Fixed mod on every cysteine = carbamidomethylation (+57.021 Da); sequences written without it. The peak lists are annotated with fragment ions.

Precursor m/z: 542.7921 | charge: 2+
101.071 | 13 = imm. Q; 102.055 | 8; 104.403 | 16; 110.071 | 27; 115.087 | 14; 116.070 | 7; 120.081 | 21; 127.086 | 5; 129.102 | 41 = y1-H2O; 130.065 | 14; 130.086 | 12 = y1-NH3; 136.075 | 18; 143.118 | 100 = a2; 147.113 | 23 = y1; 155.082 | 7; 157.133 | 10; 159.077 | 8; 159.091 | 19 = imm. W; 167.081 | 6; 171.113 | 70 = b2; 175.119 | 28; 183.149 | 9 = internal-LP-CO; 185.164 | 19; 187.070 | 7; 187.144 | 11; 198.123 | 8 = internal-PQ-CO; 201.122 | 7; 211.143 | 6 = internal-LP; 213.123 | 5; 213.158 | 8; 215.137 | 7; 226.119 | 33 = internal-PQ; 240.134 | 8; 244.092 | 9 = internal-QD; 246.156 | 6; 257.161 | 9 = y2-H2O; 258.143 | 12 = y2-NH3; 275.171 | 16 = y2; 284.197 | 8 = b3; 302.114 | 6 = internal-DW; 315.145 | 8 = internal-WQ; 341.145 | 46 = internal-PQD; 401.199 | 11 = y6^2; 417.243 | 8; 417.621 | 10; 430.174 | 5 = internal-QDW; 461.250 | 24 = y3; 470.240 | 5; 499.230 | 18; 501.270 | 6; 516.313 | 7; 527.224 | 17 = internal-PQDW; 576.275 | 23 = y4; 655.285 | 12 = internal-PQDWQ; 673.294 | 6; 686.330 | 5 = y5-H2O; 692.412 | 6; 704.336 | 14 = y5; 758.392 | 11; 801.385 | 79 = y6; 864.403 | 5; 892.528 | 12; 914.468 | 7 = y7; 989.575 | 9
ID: GLLPQDWQK
Probability correct: 99%
Modifications: none | Molecular formula: C50H77N13O14 | Monoisotopic mass: 1083.5713 Da | Bonds covered: 7 of 8 | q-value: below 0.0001 | Source protein: Sulfate-binding protein (sbp, A0ABR4R9Y7) | Organism: Bordetella bronchiseptica | Neutral mass: 1083.570 Da

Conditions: Organism(s): Bordetella bronchiseptica. Recorded for this sample: material: cells; medium: Stainer-Scholte medium. Proteins were cut into peptides with trypsin. Acquisition instrument: Q Exactive.